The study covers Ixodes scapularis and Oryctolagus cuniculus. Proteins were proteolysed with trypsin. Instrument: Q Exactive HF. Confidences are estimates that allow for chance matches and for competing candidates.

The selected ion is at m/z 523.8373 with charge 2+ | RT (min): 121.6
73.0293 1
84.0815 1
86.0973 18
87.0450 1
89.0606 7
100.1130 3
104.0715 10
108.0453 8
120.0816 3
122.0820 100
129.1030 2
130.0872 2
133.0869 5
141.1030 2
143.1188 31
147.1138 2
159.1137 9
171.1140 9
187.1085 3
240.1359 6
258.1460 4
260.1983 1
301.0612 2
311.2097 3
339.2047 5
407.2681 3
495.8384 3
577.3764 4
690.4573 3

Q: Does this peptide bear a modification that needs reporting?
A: No, nothing to report.

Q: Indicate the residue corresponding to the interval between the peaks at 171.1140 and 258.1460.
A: The peaks are 87.0320 apart, matching serine (S) with residue mass 87.0320.

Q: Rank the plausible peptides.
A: {"GLSVIGIFLK": "firm"}

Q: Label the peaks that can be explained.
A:
* 84.08 = imm. K-NH3
* 86.10 = imm. L/I
* 120.08 = imm. F
* 129.10 = y1-H2O
* 130.09 = y1-NH3
* 143.12 = a2
* 147.11 = y1
* 171.11 = b2
* 240.14 = b3-H2O
* 258.15 = b3
* 260.20 = y2
* 339.20 = b4-H2O
* 407.27 = y3
* 577.38 = y5
* 690.46 = y6

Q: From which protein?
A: Carbonic anhydrase (A0A4D5S4R9, Ixodes scapularis), residues 194 to 203; number of other genes with the same peptide: 1.

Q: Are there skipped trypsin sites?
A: Missed sites: 0.

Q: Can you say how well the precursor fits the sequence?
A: The m/z should be 523.8341 in theory, so the error is +6.2 ppm.